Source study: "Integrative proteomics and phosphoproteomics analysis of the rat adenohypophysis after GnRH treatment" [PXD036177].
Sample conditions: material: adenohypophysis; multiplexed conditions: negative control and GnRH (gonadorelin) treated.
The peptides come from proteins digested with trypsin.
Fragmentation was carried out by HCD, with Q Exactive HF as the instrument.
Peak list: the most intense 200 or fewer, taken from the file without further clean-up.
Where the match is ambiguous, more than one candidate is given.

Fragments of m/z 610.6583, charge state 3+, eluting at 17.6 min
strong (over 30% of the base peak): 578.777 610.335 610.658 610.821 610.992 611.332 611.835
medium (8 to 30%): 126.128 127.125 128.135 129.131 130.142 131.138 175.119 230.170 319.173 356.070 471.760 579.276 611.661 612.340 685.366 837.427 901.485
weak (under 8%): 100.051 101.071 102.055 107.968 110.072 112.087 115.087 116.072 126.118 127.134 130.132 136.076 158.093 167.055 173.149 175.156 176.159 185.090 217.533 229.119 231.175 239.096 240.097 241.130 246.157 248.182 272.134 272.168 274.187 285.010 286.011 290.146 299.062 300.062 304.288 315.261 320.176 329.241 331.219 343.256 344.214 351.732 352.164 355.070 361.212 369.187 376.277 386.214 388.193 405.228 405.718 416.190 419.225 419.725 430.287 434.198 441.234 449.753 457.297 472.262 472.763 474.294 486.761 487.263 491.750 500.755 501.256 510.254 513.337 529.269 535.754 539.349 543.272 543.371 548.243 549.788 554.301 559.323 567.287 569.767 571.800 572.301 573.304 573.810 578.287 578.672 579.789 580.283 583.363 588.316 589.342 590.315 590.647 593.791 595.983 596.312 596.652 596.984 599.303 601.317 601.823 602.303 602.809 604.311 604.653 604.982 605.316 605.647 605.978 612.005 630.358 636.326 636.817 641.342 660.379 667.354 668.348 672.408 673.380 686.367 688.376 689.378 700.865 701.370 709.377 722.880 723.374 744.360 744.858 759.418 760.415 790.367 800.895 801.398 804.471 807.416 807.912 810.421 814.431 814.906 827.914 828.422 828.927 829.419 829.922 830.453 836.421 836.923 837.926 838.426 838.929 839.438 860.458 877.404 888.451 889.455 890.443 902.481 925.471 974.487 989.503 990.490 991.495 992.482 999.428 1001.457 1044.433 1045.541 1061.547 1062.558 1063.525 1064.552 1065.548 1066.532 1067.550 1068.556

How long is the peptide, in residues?
A total of 14 residues.

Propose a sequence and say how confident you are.
- (+229.16)-LSEEAETRPTTPNR (0.99)

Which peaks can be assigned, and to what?
102.06: immonium E; 112.09: immonium R-NH3; 126.12: tag reporter; 126.13: tag reporter; 127.13: tag reporter; 127.13: tag reporter; 128.14: tag reporter; 129.13: tag reporter; 130.13: tag reporter; 130.14: tag reporter; 131.14: tag reporter; 158.09: y1-NH3+; 175.12: y1+; 230.17: tag ion; 231.18: tag ion M+1; 272.13: y2-NH3+; 315.26: a1+; 343.26: b1+; 369.19: y3-NH3+; 386.21: y3+; 430.29: b2+; 471.76: y8++; 472.26: y8++ M+1; 472.76: y8++ M+2; 559.32: b3+; 571.80: y10++; 572.30: y10++ M+1; 573.30: b8++; 573.81: b8++ M+1; 588.32: y5+; 604.65: precursor-H2O+++; 604.98: precursor-NH3+++; 605.32: precursor-NH3+++ M+1; 605.65: precursor-NH3+++ M+2; 605.98: precursor-NH3+++ M+3; 610.66: precursor+++; 610.99: precursor+++ M+1; 611.33: precursor+++ M+2; 611.66: precursor+++ M+3; 636.33: y11++; 660.38: a4+; 667.35: y6-H2O+; 668.35: y6-NH3+; 685.37: y6+; 686.37: y6+ M+1; 688.38: b4+; 689.38: b4+ M+1; 722.88: b11++; 744.36: y13++; 744.86: y13++ M+1; 759.42: b5+; 760.42: b5+ M+1; 828.42: b13++; 828.93: b13++ M+1; 860.46: a6+; 888.45: b6+; 889.46: b6+ M+1; 989.50: b7+

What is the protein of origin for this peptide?
Serine/threonine-protein kinase 10 (Stk10, E9PTG8), residues 941 to 954; number of other genes with the same peptide: 1.

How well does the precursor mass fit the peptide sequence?
The calculated m/z equals 610.6567; accordingly, the error equals +2.7 ppm.

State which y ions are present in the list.
y1, y3, y5, y6, y8, y10, y11 and y13.